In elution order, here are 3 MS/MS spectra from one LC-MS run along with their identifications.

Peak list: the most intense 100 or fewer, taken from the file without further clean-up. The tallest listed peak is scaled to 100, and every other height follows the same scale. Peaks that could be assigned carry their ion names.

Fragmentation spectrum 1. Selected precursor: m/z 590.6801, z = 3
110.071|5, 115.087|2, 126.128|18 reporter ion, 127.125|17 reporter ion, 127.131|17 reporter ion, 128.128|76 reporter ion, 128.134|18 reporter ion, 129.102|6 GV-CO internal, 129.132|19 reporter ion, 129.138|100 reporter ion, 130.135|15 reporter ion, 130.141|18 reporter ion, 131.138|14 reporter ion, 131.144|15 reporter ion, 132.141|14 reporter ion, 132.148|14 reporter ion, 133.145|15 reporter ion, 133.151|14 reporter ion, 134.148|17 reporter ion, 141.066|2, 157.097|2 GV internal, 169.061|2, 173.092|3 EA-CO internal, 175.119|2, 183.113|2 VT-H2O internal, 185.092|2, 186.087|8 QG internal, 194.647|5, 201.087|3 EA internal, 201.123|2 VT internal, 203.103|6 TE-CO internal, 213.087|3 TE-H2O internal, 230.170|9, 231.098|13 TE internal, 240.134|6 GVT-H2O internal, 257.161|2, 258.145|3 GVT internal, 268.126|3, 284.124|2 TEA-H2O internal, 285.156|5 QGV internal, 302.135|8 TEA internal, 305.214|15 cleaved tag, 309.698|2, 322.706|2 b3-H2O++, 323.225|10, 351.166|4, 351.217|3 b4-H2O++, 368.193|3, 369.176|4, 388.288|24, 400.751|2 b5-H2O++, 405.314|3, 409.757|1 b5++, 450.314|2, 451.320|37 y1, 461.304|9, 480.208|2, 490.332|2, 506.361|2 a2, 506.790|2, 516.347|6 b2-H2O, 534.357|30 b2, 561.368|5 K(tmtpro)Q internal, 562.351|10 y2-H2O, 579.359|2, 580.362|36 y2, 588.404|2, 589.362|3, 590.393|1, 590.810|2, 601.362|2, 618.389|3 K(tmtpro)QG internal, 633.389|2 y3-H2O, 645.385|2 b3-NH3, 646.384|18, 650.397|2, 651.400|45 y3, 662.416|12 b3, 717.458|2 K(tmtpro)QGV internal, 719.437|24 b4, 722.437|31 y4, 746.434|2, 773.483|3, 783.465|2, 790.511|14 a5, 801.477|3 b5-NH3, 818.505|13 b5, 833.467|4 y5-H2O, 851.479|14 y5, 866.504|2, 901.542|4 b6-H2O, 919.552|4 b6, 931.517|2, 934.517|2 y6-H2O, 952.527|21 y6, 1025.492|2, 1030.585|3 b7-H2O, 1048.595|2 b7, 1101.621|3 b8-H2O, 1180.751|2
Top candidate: TK(tmtpro)QGVTEAAEK(tmtpro)
ID confidence: 99%
Modifications: a TMTpro tag on K2 and a TMTpro tag on K11
Molecular formula: C64[13C]14H134N16[15N]4O25
Share of listed intensity explained: 85%
Backbone bonds with an ion: 9 of 10
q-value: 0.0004

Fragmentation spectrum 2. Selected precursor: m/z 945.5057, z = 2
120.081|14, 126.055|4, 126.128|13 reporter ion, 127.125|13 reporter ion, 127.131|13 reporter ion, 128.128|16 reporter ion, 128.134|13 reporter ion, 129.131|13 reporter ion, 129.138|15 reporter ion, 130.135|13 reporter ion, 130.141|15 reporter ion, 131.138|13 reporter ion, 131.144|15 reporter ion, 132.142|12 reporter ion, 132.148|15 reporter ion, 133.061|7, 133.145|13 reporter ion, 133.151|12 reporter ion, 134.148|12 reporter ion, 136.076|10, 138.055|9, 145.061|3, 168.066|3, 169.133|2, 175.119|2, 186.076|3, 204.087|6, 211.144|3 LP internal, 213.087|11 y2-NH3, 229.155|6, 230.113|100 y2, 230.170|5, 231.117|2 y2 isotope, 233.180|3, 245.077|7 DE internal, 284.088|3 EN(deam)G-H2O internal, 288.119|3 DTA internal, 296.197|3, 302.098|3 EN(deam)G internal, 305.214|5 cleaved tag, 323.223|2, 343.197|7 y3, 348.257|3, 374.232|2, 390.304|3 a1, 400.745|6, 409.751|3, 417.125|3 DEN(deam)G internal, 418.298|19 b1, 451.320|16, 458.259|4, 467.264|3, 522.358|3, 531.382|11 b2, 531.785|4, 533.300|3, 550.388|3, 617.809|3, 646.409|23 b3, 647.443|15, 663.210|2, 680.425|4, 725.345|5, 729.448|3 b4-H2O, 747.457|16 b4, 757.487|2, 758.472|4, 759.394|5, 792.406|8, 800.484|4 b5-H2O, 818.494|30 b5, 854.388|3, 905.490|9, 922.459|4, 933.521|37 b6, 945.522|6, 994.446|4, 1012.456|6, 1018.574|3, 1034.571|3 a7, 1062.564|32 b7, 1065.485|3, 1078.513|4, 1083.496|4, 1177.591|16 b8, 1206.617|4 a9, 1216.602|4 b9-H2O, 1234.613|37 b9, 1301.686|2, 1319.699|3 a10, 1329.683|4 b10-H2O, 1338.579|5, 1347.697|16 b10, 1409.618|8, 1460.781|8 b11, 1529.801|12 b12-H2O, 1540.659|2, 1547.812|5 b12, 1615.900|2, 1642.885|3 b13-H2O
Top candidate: (tmtpro)-ILDTADEN(deam)GLLSLPN
ID confidence: 99%
Modifications: a TMTpro tag on the N-terminus and deamidation on N8
Molecular formula: C76[13C]7H137N17[15N]2O30
Share of listed intensity explained: 73%
Backbone bonds with an ion: 13 of 14
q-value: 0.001

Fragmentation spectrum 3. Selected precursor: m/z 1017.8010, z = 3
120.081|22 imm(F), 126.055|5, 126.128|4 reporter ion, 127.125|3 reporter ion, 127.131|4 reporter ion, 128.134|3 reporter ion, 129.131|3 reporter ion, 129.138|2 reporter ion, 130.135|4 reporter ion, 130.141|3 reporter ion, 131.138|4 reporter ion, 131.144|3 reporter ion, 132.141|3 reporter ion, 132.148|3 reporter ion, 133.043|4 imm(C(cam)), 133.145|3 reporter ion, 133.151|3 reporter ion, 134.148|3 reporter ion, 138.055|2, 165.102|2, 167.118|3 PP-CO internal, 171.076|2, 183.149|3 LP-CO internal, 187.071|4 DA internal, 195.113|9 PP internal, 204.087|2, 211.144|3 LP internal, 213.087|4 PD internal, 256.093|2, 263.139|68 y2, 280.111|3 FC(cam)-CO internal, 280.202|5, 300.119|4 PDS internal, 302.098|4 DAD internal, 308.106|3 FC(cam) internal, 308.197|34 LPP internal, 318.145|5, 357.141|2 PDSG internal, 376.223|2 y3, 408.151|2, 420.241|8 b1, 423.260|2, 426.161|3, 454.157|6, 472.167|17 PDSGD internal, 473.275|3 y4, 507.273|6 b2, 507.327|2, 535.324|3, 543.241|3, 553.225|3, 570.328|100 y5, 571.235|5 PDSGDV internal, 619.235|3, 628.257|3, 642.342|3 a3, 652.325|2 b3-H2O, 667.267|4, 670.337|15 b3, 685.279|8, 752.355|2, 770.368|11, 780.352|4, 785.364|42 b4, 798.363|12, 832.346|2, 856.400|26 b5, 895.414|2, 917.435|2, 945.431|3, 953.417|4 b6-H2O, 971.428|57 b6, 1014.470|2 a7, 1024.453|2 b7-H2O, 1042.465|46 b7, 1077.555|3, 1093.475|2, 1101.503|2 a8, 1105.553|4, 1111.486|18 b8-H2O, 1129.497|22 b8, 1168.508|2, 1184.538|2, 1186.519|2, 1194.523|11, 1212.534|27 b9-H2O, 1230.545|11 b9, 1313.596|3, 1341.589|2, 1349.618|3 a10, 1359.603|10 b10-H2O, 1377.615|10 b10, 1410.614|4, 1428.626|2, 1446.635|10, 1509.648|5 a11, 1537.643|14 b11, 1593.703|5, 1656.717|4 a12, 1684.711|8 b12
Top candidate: (tmtpro)-DSYDADASTFC(cam)FPDSGDVGGLPPLPF
ID confidence: 99%
Modifications: a TMTpro tag on the N-terminus and carbamidomethylation on C11
Molecular formula: C131[13C]7H196N28[15N]2O46S
Share of listed intensity explained: 82%
Backbone bonds with an ion: 16 of 25
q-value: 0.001

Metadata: The sample derives from Rattus norvegicus. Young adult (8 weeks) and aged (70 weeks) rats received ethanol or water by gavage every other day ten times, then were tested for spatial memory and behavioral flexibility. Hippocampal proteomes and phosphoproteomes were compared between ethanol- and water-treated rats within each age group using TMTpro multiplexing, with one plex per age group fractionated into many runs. Experimental condition: material: hippocampus; time: young adult (8 weeks old at start); tmt mix: ethanol gavage and water gavage rats; fraction: 18. Proteolysis: trypsin. The mass spectrometer was Q Exactive HF.